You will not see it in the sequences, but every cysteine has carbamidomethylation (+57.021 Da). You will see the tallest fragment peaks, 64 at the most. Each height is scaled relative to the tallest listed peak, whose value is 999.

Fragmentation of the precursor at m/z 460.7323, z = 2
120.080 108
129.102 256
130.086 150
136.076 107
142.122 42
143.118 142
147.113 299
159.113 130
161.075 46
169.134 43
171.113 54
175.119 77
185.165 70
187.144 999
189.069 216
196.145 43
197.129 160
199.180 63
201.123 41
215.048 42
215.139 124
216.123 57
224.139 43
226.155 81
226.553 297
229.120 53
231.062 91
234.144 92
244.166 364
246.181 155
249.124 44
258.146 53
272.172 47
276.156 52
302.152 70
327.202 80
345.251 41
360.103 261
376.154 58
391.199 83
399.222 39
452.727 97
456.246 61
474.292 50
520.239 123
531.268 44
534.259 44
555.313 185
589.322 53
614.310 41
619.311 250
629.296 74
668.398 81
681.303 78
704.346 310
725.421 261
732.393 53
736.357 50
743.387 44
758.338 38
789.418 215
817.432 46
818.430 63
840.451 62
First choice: MGIVEM(ox)PK (0.99)
Modifications: oxidation on M6
Elemental formula: C39H69N9O12S2
Precursor mass error: -0.7 ppm
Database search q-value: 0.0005
Protein's organism: Fervidobacterium changbaicum
Precursor neutral mass: 919.450 Da
Stretches of unproven order: none
Peak annotations: 244.166 = y2 | 147.113 = y1 | 725.421 = y7-CH4SO | 129.102 = y1-H2O | 619.311 = y5 | 189.069 = b2 | 789.418 = y7 | 555.313 = y5-CH4SO | 130.086 = y1-NH3 | 520.239 = y4 | 391.199 = y3 | 668.398 = y6-CH4SO | 226.155 = y2-H2O | 327.202 = y3-CH4SO | 302.152 = b3 | 456.246 = y4-CH4SO | 376.154 = internal VEM(ox) | 732.393 = y6 | 161.075 = a2 | 399.222 = internal GIVE

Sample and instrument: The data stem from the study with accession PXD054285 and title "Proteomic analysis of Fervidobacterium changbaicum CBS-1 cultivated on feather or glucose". Sample source (organism): Fervidobacterium changbaicum. The sample: strain: CBS-1; genome: CP026721. The sample was digested using trypsin. Acquisition instrument: Orbitrap Exploris 480.